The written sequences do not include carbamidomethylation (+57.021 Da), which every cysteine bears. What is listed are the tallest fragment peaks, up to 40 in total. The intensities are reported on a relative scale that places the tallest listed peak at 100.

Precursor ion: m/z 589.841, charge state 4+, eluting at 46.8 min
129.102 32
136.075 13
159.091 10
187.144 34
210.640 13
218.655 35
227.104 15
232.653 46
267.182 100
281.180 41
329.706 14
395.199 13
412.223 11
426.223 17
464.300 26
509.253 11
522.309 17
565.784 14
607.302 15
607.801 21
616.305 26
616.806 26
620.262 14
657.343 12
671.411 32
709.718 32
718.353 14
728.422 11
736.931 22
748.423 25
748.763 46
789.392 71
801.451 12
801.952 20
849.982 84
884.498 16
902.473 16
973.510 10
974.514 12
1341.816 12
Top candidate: LPRPPPPEMPESLKKKLGLTQ
Estimated confidence: 90%
Close rivals: none close
Formula: C107H182N28O29S | Matched intensity: 40% | From protein: Solute carrier family 25 member 3 (SLC25A3, Q00325) | Residues: 342-362 | Organism: Homo sapiens | Stretches of unproven order: P2-P4, P10-Q21
Fragment matches:
849.98 → y15++
748.76 → y20+++ M+1
232.65 → b4++
281.18 → b5++
671.41 → y12++
464.30 → b4
748.42 → y20+++
736.93 → y13++
801.95 → y14++ M+1
884.50 → b8
329.71 → b6++
801.45 → y14++
1341.82 → y12
728.42 → y13-NH3++

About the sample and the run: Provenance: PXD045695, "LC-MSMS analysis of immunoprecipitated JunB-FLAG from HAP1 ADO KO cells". The sample analysed here came from Homo sapiens. Experimental condition: strain: HAP1; material: cells; genotype: ADO knockout, transfected with JUNB-FLAG plasmid; health: chronic myelogenous leukemia derived cell line; treatment: non-targeting control siRNA; dose: 25 nM siRNA; medium: IMDM; extract: JUNB-FLAG immunoprecipitation (Flag-Trap), Arg-C digest. The mass spectrometer used was Orbitrap Eclipse, with HCD as the fragmentation method.